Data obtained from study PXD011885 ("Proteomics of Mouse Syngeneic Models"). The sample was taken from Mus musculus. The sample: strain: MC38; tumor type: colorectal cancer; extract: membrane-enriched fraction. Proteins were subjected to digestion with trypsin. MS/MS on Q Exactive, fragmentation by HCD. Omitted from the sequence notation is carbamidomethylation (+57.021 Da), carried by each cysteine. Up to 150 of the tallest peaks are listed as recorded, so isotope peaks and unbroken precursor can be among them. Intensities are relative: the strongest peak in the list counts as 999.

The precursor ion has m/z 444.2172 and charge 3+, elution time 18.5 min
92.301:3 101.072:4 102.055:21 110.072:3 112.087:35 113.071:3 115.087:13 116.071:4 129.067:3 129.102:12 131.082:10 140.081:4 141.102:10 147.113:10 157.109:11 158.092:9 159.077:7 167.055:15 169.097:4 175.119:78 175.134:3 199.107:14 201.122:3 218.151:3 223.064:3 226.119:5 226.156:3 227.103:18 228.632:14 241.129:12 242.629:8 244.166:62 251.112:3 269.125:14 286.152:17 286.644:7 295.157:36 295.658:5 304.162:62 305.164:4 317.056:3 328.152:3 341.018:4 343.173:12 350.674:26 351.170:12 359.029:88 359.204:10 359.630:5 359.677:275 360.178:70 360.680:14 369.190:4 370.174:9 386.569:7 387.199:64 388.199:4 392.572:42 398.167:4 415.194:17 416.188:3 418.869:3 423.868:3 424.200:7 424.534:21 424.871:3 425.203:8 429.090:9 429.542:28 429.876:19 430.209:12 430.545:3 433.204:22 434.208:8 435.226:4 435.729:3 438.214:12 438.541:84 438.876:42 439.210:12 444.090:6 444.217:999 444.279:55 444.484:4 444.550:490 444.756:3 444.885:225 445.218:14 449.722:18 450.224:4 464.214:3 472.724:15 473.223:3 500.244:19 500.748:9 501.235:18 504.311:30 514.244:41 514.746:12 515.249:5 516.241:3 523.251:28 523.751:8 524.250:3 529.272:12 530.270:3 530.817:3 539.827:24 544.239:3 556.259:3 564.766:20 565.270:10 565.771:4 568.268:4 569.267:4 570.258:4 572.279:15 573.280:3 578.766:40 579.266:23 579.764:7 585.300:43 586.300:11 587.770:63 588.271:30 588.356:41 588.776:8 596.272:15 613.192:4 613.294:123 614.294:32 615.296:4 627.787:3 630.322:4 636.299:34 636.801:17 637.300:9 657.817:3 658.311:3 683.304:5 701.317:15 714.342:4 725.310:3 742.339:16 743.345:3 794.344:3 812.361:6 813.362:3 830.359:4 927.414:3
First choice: RETPEEREER (almost certain, 99%)
Modifications: none
Molecular formula: C52H87N19O22
Monoisotopic mass: 1329.6273 Da
Error: +1.8 ppm
Matched intensity: 79%
Bond coverage: 9 of 9
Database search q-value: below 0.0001
Neutral mass: 1329.630 Da
Order not fixed by the main ion series: none
Labelled peaks: 444.217 is precursor^3; 444.550 is precursor^3 13C; 359.677 is y5^2; 444.885 is precursor^3 13C2; 613.294 is b5; 438.541 is precursor-17^3; 175.119 is y1; 360.178 is y5^2 13C; 387.199 is b3; 587.770 is y9^2; 304.162 is y2; 585.300 is a5; 438.876 is precursor-17^3 13C; 514.244 is b8^2; 578.766 is b9^2; 295.157 is y4^2; 112.087 is R-17 immonium; 614.294 is b5 13C; 588.271 is y9^2 13C; 523.251 is y8^2; 350.674 is y5-18^2; 579.266 is b9^2 13C; 433.204 is y3; 102.055 is E immonium; 449.722 is b7^2; 227.103 is int(PE); 286.152 is b2; 415.194 is y3-18; 742.339 is b6; 472.724 is y7^2; 701.317 is y5-17; 596.272 is b5-17; 572.279 is y4-17; 269.125 is b2-17; 360.680 is y5^2 13C2; 199.107 is int(TP); 445.218 is precursor^3 13C3; 514.746 is b8^2 13C; 438.214 is precursor-18^3; 439.210 is precursor-17^3 13C2; 586.300 is a5 13C; 157.109 is y1-18; 359.204 is a3; 370.174 is b3-17; 158.092 is y1-17; 588.776 is y9^2 13C2; 242.629 is b4^2; 523.751 is y8^2 13C; 434.208 is y3 13C; 286.644 is y4-17^2; 424.200 is y6^2; 579.764 is b9^2 13C2; 515.249 is b8^2 13C2; 295.658 is y4^2 13C; 615.296 is b5 13C2; 369.190 is b3-18; 450.224 is b7^2 13C; 714.342 is a6; 388.199 is b3 13C; 305.164 is y2 13C; 830.359 is y6-17; 725.310 is b6-17; 524.250 is y8^2 13C2; 573.280 is y4-17 13C; 464.214 is y7-17^2; 473.223 is y7^2 13C; 743.345 is b6 13C; 328.152 is int(ETP); 927.414 is y7-17; 544.239 is int(EERE)